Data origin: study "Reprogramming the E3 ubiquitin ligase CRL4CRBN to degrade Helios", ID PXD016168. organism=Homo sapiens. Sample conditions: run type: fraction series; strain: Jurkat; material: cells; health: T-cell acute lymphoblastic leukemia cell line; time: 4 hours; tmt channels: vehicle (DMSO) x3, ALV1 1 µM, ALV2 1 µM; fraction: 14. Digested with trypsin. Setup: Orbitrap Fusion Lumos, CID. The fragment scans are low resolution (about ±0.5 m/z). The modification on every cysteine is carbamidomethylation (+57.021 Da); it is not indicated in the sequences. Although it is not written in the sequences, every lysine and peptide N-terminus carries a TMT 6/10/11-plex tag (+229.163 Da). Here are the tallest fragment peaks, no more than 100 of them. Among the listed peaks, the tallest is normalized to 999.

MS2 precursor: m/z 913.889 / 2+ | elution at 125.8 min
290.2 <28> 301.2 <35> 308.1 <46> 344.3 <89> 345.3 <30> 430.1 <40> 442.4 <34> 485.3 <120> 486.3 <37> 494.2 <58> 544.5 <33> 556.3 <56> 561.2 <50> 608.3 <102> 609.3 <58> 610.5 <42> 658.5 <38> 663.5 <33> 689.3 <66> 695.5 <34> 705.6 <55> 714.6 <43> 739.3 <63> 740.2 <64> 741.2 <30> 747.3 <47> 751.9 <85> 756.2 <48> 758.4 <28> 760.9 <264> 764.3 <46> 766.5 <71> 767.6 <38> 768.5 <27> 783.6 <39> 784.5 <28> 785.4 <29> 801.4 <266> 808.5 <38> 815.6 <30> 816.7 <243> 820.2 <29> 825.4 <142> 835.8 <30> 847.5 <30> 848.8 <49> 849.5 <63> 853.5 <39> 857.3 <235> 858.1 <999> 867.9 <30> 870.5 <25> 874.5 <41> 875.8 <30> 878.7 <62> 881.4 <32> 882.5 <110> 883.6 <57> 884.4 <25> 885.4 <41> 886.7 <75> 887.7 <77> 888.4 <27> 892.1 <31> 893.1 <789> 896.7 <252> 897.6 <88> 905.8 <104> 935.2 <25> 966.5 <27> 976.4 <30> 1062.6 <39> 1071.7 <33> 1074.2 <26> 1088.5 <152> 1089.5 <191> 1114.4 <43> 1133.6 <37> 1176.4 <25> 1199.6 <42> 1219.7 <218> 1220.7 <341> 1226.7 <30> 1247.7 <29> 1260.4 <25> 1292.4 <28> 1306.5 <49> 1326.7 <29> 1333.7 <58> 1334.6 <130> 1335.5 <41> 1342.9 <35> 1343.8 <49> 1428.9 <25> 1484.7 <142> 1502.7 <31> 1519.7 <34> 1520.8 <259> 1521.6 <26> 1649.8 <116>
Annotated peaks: {"b9+": 1219.7, "b8+": 1088.5, "precursor-NH3++": 905.8, "y4+": 608.3, "b1+": 344.3, "y5+": 739.3, "y3+": 494.2, "b10+": 1333.7, "b3+": 556.3, "y2+": 308.1, "b5+": 714.6, "b11+": 1519.7, "b8-NH3+": 1071.7, "b11-NH3+": 1502.7, "y2-H2O+": 290.2, "y7+": 966.5}
ID: NPDGTM[+15.9949]NLMNWEC
Match probability: 85%
Other contenders: other (confidence 15%)
Modified residues: oxidation on M6 | Formula: C72[13C]4H116N19[15N]O26S3 | Matched intensity: 13% | Bonds covered: 8 of 12 | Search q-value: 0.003 | Protein match: SUMO-conjugating enzyme UBC9 (UBE2I, P63279) | Residues: 31-43 | Taxon: Homo sapiens | Specificity: one end was not made by the enzyme | Stretches of unproven order: P2-D3, G4-T5, N7-L8, E12-C13